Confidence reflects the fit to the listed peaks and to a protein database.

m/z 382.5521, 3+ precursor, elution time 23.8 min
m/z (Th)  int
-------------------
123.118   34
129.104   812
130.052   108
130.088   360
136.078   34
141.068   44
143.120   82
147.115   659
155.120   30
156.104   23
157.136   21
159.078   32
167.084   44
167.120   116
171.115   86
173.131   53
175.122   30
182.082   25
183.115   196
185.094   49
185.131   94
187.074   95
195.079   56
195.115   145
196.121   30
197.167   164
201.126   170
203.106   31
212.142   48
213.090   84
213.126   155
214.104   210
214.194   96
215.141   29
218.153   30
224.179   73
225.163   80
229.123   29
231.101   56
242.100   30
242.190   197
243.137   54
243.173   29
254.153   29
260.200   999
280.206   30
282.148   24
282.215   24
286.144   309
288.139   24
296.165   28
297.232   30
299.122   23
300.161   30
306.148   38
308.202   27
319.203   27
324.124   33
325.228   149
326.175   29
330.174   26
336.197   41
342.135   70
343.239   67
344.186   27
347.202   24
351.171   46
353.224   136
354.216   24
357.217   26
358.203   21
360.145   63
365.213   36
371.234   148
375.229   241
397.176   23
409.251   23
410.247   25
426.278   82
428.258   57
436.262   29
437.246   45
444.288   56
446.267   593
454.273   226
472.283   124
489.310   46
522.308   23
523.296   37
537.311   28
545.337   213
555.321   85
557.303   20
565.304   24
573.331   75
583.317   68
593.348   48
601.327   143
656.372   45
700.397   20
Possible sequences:
* KIETEVADLK (high, 99%)
Modifications: none
Precursor mass error: +0.5 ppm
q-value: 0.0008
Peak labels:
y1-H2O 129.104
y1-NH3 130.088
VA-CO internal 143.120
y1 147.115
AD-CO internal 159.078
VA internal 171.115
AD internal 187.074
EV-CO internal 201.126
ET-CO internal 203.106
ET-H2O internal 213.090
a2 214.194
IE-CO internal 215.141
b2-H2O 224.179
b2-NH3 225.163
EV internal 229.123
ET internal 231.101
b2 242.190
IE internal 243.137
y2-NH3 243.173
y2 260.200
EVA-H2O internal 282.148
VAD internal 286.144
EVA internal 300.161
IET-H2O internal 326.175
ETE-H2O internal 342.135
a3 343.239
IET internal 344.186
b3-H2O 353.224
y3-H2O 357.217
y3-NH3 358.203
ETE internal 360.145
b3 371.234
y3 375.229
y4-H2O 428.258
a4 444.288
y4 446.267
b4-H2O 454.273
b4 472.283
y5 545.337
precursor^2+ 573.331
b5-H2O 583.317
b5 601.327
y6-H2O 656.372
b6 700.397

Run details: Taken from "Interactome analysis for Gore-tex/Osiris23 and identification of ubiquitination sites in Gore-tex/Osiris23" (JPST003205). Species: Drosophila melanogaster. The study asks how the ER protein Gore-tex/Osiris23 (Gox) drives nanopore formation in Drosophila olfactory hair cuticle through ER-phagy and endocytosis. Affinity purification mass spectrometry of tagged Gox expressed in S2 cells was used to find interacting proteins, and a PTM analysis mapped Gox ubiquitination sites. Sample details: strain: Schneider 2 (S2) cells; material: cultured cells; medium: Sf-900II serum-free medium. Digestion protease: trypsin.